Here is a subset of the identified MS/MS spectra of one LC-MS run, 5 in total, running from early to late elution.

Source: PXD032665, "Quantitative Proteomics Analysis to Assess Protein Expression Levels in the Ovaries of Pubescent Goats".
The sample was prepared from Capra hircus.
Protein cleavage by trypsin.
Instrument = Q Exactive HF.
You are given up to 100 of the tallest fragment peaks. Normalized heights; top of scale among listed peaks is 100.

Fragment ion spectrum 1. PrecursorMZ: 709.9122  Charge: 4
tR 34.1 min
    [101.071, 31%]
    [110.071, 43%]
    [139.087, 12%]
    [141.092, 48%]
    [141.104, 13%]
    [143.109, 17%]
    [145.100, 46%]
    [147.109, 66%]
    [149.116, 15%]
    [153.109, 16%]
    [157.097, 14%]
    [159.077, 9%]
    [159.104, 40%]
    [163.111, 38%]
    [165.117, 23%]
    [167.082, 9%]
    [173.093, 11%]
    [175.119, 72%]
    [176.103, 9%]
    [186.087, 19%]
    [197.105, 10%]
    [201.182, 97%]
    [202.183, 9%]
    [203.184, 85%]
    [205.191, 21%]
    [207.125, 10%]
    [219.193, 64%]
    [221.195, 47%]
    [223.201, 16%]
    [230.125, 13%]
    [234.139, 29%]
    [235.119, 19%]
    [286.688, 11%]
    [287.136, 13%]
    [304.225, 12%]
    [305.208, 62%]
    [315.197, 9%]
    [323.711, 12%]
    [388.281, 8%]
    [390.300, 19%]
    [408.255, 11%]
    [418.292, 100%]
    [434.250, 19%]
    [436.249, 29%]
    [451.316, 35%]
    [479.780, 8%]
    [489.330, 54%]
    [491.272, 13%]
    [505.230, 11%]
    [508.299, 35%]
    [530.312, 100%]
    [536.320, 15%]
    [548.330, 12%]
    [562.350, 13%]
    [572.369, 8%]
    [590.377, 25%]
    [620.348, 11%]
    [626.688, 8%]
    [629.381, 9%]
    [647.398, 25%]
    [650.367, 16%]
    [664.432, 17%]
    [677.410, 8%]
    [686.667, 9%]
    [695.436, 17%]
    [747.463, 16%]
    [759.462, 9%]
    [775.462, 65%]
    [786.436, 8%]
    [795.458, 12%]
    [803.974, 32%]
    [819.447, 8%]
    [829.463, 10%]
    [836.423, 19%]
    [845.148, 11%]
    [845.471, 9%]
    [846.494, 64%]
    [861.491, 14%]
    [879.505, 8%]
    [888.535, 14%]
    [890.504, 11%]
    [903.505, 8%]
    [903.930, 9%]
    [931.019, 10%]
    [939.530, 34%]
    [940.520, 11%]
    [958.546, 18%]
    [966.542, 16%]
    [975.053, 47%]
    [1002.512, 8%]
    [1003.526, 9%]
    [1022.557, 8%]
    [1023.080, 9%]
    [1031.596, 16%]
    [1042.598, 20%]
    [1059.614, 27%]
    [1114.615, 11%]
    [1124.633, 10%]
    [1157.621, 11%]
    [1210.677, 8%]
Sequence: [iTRAQ8plex]-IATGQIAGVDK[iTRAQ8plex]DGRPLQPHVR 0.99
PTMs: an iTRAQ 8-plex tag on the N-terminus and an iTRAQ 8-plex tag on K11; Mass error: -3.4 ppm; Cleavages seen: 13 of 20
Fragment ions: imm Q 101.07; imm H 110.07; int GV 157.10; int TG 159.08; int AT 173.09; y1 175.12; int GQ 186.09; int PH-CO 207.13; int PH 235.12; int TGQ 287.14; a1 390.30; b1 418.29; b2 489.33; y4-NH3 491.27; y4 508.30; y9 2+ 530.31; y11 3+ 536.32; int DK[iTRAQ8plex] 548.33; b3-H2O 572.37; b3 590.38; y14 3+ 626.69; b4-H2O 629.38; b4 647.40; y15 3+ 650.37; a5 747.46; b5 775.46; y11-NH3 2+ 795.46; y11 2+ 803.97; y7-NH3 829.46; y7 846.49; y12 2+ 861.49; b6 888.54; y14-NH3 2+ 931.02; y14 2+ 939.53; y15-NH3 2+ 966.54; y15 2+ 975.05; y16-NH3 2+ 1023.08; y16 2+ 1031.60; y9-NH3 1042.60; y9 1059.61; y10-NH3 1157.62

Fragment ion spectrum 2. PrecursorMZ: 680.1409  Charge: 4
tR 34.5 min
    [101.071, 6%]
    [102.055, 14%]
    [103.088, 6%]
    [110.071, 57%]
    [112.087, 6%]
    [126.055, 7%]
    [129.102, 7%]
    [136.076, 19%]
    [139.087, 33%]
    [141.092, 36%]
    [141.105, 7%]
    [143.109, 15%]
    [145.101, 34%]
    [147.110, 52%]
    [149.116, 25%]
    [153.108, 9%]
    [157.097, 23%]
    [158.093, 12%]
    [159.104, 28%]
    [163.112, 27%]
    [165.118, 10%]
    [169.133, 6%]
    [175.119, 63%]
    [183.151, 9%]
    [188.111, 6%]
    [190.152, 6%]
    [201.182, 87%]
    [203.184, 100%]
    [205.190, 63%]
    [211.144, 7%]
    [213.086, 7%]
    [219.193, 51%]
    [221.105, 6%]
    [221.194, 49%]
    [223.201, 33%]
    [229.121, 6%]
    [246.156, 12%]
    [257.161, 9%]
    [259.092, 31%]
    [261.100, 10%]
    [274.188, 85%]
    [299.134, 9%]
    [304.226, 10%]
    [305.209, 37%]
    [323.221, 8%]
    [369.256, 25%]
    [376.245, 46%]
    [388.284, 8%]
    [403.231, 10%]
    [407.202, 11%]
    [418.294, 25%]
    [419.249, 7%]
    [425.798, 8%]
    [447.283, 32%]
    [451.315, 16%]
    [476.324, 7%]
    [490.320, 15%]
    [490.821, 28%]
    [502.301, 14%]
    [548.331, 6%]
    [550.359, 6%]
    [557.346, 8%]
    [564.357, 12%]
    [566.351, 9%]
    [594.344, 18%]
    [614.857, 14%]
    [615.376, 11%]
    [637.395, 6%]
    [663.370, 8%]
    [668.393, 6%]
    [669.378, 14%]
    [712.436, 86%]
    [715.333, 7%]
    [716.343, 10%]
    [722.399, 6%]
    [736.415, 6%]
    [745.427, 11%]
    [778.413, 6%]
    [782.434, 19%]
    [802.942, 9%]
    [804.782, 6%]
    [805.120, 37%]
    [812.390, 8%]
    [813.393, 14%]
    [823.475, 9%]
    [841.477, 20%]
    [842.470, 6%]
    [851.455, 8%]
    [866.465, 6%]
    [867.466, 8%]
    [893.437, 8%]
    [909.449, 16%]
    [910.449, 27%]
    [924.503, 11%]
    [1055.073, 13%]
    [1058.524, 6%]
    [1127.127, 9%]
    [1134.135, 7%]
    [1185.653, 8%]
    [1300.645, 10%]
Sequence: [iTRAQ8plex]-AAFSK[iTRAQ8plex]DESK[iTRAQ8plex]EPIVEVR 0.99
PTMs: an iTRAQ 8-plex tag on the N-terminus, an iTRAQ 8-plex tag on K5 and an iTRAQ 8-plex tag on K9; Mass error: -6.7 ppm; Cleavages seen: 13 of 15
Fragment ions: imm E 102.06; imm R-NH3 112.09; y1-NH3 158.09; y1 175.12; y2-NH3 257.16; y2 274.19; b1 376.25; y3 403.23; b2 447.28; y4 502.30; b5 2+ 557.35; a3 566.35; b3 594.34; b6 2+ 614.86; y5 615.38; y8 2+ 637.40; b4-H2O 663.37; b10 3+ 669.38; y6 712.44; y10-H2O 2+ 736.42; y10 2+ 745.43; int FSK[iTRAQ8plex]D 782.43; y11 2+ 802.94; y7-H2O 823.48; y7 841.48; y14-H2O 2+ 1127.13

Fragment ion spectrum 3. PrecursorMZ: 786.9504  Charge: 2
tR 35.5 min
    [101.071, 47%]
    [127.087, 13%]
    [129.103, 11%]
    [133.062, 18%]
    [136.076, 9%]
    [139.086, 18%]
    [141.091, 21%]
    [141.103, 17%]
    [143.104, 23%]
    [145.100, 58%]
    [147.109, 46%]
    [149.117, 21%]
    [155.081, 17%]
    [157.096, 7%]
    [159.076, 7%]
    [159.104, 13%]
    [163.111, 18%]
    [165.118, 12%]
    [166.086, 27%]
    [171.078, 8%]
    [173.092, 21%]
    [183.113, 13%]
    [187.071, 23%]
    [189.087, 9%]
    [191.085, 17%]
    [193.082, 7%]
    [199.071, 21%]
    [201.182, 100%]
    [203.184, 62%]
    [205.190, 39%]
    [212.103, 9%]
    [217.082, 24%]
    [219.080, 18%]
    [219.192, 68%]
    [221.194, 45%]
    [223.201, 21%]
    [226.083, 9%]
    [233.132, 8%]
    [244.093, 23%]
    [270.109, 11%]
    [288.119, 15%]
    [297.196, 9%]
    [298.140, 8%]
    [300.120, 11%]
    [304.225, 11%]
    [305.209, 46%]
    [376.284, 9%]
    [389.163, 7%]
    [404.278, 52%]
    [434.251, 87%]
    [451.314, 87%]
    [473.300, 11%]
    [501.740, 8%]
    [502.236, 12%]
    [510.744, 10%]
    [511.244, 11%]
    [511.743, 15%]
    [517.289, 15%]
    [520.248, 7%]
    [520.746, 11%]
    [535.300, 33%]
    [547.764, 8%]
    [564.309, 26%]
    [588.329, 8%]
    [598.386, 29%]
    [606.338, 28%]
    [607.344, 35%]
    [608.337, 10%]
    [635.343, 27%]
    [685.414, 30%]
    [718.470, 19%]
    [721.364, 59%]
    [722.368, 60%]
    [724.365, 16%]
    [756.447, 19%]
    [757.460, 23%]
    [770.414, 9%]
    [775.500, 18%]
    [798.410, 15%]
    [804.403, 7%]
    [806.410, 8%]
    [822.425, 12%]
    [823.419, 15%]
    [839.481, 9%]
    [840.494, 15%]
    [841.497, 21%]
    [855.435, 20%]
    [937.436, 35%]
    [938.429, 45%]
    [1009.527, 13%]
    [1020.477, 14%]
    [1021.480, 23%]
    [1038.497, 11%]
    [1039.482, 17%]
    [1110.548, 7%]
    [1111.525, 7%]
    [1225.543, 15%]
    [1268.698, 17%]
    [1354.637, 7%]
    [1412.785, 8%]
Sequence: [iTRAQ8plex]-VC[Carbamidomethyl]AYGPGLK[iTRAQ8plex] 0.90
PTMs: an iTRAQ 8-plex tag on the N-terminus, carbamidomethylation on C2 and an iTRAQ 8-plex tag on K9; Mass error: -5.9 ppm; Cleavages seen: 7 of 8
Fragment ions: imm Y 136.08; tag ion 305.21; a1 376.28; b1 404.28; y1 451.31; b2 564.31; a3 607.34; b3 635.34; y4 718.47; a4 770.41; y5 775.50; b4 798.41; b5 855.44; b7 1009.53
Looks chimeric with: [iTRAQ8plex]-ETADTDTADQVM[Oxidation]ASFK[iTRAQ8plex]/3 at m/z 785.39, with b2 535.30; y2 598.39; b3 606.34; y3 685.41; b4 721.36; y4 756.45; b6 937.44

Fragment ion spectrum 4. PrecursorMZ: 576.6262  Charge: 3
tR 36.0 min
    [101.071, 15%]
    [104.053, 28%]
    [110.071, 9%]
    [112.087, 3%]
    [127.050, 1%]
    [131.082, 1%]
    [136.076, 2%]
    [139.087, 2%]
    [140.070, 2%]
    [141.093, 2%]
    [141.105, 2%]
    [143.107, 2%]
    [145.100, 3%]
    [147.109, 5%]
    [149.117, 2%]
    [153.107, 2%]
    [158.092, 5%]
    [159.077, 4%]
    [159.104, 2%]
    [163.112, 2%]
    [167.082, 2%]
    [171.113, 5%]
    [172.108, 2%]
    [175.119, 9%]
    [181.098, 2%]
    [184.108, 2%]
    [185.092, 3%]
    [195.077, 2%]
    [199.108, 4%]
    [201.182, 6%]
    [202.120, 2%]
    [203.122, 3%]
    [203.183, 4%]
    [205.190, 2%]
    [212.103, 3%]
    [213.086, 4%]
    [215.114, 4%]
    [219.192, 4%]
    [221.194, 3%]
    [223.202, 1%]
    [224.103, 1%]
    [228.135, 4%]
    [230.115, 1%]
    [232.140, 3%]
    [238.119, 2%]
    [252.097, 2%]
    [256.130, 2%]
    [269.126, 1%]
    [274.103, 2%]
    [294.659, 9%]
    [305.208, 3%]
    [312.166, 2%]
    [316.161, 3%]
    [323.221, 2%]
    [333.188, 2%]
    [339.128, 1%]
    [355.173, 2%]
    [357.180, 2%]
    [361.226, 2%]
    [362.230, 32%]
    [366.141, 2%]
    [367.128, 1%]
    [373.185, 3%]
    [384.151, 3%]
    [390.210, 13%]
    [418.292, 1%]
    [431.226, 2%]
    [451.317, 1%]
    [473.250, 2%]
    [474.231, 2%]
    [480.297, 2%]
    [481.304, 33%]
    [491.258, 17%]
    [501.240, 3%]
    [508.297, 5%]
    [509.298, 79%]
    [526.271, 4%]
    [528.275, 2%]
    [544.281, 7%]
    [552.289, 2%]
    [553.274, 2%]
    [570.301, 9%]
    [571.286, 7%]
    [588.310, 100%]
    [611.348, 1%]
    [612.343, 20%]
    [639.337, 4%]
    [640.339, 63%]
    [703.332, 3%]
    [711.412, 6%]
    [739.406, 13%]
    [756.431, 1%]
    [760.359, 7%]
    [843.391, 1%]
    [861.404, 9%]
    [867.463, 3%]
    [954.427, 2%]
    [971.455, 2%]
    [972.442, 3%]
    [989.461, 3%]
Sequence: [iTRAQ8plex]-GFMVQTGDPTGTGR 0.99
PTMs: an iTRAQ 8-plex tag on the N-terminus; Mass error: -2.7 ppm; Cleavages seen: 13 of 13
Fragment ions: imm Q 101.07; imm M 104.05; imm R-NH3 112.09; int TG-CO 131.08; y1-NH3 158.09; int TG 159.08; int PT-CO 171.11; y1 175.12; int PT-H2O 181.10; int DP-CO 185.09; int PT 199.11; int QT-CO 202.12; int QT-H2O 212.10; int DP 213.09; y2-NH3 215.11; int VQ 228.14; int QT 230.12; y2 232.14; int PTG-H2O 238.12; int PTG 256.13; int TGD 274.10; y6 2+ 294.66; y3-NH3 316.16; y3 333.19; b1 362.23; y4-NH3 373.19; y4 390.21; y5-H2O 473.25; y5-NH3 474.23; a2 481.30; y5 491.26; b2 509.30; y6-H2O 570.30; y6-NH3 571.29; y6 588.31; a3 612.34; b3 640.34; y7 703.33; a4 711.41; b4 739.41; y8 760.36; y9-H2O 843.39; y9 861.40; b5 867.46; y10-H2O 971.46; y10-NH3 972.44; y10 989.46

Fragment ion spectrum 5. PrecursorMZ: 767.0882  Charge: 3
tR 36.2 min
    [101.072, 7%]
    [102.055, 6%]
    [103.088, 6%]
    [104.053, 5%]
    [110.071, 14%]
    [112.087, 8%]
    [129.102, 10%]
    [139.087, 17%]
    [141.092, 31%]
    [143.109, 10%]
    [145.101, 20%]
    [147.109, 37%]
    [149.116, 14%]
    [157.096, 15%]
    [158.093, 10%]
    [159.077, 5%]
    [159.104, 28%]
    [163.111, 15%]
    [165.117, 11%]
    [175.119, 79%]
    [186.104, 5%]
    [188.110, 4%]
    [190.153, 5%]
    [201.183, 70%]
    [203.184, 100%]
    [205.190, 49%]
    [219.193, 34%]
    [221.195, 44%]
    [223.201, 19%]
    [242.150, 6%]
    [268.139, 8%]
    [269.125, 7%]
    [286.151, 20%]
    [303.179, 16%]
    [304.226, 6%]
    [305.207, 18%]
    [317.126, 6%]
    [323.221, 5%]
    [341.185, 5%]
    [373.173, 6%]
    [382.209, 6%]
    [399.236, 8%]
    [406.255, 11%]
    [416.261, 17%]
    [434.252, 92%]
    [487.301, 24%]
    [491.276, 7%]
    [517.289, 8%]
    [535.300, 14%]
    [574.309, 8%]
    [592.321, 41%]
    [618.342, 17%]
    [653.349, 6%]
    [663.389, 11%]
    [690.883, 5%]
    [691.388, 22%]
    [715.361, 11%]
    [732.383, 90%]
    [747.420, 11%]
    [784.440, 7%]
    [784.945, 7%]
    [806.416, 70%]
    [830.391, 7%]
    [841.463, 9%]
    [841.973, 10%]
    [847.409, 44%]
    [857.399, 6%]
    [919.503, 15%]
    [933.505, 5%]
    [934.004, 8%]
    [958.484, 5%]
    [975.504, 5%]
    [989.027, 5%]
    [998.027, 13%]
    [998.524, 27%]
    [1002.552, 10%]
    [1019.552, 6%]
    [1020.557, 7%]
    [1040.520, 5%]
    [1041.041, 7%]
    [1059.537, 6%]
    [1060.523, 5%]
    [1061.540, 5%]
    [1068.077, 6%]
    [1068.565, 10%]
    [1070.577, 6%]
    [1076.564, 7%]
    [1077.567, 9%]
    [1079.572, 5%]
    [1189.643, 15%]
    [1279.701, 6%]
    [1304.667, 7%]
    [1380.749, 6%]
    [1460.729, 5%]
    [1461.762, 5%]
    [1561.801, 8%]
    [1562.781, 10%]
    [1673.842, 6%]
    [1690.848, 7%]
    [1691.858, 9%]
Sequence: [iTRAQ8plex]-ETGVDLTK[iTRAQ8plex]DNMALQR 0.99
PTMs: an iTRAQ 8-plex tag on the N-terminus and an iTRAQ 8-plex tag on K8; Mass error: -1.5 ppm; Cleavages seen: 14 of 14
Fragment ions: imm Q 101.07; imm E 102.06; imm M 104.05; imm R-NH3 112.09; int GV-CO 129.10; int GV 157.10; y1-NH3 158.09; int TG 159.08; y1 175.12; int LQ 242.15; y2-NH3 286.15; y2 303.18; int NMA 317.13; int TGVD 373.17; y3-NH3 399.24; a1 406.26; y3 416.26; b1 434.25; y4 487.30; b2-H2O 517.29; b2 535.30; b3-H2O 574.31; b3 592.32; y5 618.34; y9 2+ 690.88; b4 691.39; y6-NH3 715.36; y6 732.38; y10 2+ 747.42; b9 2+ 784.44; b9 2+ 13C 784.95; b5 806.42; y7-NH3 830.39; b10 2+ 841.46; y7 847.41; b6 919.50; y14 2+ 933.51; b12-NH3 2+ 934.00; b7-H2O 1002.55; b7 1020.56; y8 1279.70; y9 1380.75